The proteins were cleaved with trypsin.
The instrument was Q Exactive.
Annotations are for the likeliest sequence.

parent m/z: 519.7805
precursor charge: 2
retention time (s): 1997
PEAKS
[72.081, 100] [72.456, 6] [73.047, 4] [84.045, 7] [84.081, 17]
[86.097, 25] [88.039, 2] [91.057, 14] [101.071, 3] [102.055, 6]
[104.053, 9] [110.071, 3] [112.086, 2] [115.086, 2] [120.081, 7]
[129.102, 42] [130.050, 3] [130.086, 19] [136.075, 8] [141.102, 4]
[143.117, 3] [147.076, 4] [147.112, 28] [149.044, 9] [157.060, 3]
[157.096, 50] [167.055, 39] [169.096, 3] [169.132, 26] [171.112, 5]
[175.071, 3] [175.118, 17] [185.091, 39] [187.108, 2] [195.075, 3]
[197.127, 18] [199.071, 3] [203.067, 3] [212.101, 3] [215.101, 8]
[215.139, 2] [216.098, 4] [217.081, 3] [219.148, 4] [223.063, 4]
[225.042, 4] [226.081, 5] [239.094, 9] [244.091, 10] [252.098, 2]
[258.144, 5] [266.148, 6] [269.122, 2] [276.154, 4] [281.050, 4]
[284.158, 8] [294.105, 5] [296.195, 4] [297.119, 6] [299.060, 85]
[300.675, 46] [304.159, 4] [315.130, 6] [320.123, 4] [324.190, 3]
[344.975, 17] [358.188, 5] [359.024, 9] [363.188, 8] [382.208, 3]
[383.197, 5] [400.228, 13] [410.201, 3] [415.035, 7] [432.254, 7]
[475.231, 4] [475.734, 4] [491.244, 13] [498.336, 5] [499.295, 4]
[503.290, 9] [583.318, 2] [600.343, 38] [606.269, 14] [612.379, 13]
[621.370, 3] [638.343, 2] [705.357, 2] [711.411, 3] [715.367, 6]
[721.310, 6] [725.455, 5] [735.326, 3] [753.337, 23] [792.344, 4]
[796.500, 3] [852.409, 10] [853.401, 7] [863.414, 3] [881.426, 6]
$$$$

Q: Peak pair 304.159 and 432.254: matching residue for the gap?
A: A difference of 128.095 is observed; it matches lysine (K), residue mass 128.095.

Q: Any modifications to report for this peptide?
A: Yes, the peptide bears cyclisation to pyroglutamate on the N-terminus.

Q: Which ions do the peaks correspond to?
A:
72.081 → immonium V
84.045 → a1
84.081 → immonium K-NH3
86.097 → immonium L/I
88.039 → immonium D
101.071 → immonium Q
102.055 → immonium E
112.086 → immonium R-NH3
175.118 → y1
197.127 → a2
296.195 → a3
300.675 → y5^2
304.159 → y2
324.190 → b3
358.188 → y6^2
432.254 → y3
503.290 → y4
583.318 → y5-NH3
600.343 → y5
715.367 → y6

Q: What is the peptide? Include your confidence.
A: [Gln->pyro-Glu]-QLVDPAKER, 0.99
Looks chimeric with: ENAILVPQR (2+, m/z 520.30): b2 244.091, b3 315.130, y3 400.228, y4 499.295, y5 612.379, y7 796.500